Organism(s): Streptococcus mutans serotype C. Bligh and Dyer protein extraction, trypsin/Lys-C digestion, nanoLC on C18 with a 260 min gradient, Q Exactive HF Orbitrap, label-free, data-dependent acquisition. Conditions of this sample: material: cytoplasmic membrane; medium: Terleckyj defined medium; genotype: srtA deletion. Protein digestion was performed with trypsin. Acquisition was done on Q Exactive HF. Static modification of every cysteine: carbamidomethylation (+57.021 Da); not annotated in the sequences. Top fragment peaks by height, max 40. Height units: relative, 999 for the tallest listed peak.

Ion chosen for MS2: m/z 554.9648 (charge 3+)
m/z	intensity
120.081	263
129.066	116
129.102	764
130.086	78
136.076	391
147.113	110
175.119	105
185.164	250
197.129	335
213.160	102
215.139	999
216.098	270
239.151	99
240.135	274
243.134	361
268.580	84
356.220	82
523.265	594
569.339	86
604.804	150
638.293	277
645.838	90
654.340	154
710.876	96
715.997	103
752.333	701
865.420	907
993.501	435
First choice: EIIVSQKLNDSNFR, probability 99%
Mods: none | Calculated mass: 1661.8737 Da | Precursor mass error: -0.7 ppm | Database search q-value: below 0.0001 | Species: Streptococcus mutans | Observed mass: 1661.873 Da | Order not fixed by the main ion series: E1-I2, S5-Q6, S11-F13
Peak annotations:
215.139 → a2
865.420 → y7
752.333 → y6
523.265 → y4
993.501 → y8
243.134 → b2
638.293 → y5
216.098 → internal SQ
120.081 → Imm-F
185.164 → internal IV-CO
654.340 → y11 2+
604.804 → y10 2+
175.119 → y1
213.160 → internal IV
710.876 → y12 2+
645.838 → y11-NH3 2+
356.220 → b3